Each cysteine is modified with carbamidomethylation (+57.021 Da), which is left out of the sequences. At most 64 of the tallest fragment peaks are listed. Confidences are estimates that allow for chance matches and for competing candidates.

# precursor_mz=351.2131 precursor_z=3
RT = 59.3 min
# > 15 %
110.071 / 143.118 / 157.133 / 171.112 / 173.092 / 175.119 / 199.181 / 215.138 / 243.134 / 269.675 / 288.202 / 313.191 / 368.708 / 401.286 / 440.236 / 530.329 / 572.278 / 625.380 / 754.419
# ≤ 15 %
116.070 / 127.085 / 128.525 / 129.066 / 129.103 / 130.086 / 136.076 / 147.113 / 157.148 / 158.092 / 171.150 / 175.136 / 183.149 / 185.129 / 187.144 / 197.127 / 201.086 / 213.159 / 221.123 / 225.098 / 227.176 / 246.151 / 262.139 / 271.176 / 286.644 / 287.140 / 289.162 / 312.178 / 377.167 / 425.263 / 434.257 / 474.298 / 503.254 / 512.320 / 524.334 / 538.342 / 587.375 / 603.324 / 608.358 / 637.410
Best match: ALLESHLLR
Posterior probability: 0.99
Alternatives: -
Modified residues: none
Precursor mass error: -1.1 ppm
Backbone bonds with an ion: 7 of 8
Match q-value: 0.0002
Neutral mass: 1050.617 Da
Fragment annotation: [(175.119, "y1"), (157.133, "a2"), (215.138, "int LE-CO"), (401.286, "y3"), (625.380, "y5"), (754.419, "y6"), (199.181, "int LL-CO"), (269.675, "y4 2+"), (288.202, "y2"), (313.191, "y5 2+"), (368.708, "y6-H2O 2+"), (110.071, "H immonium"), (243.134, "int LE"), (538.342, "y4"), (185.129, "b2"), (227.176, "int LL"), (434.257, "y7 2+"), (158.092, "y1-NH3"), (225.098, "int SH"), (271.176, "y2-NH3"), (608.358, "y5-NH3")]

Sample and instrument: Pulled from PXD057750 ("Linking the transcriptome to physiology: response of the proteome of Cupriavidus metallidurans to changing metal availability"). The analysed material came from Cupriavidus metallidurans CH34. Experimental condition: medium: Tris-buffered mineral salt medium with sodium gluconate. Protein digestion was performed with trypsin. Acquired on Orbitrap Exploris 480 with HCD.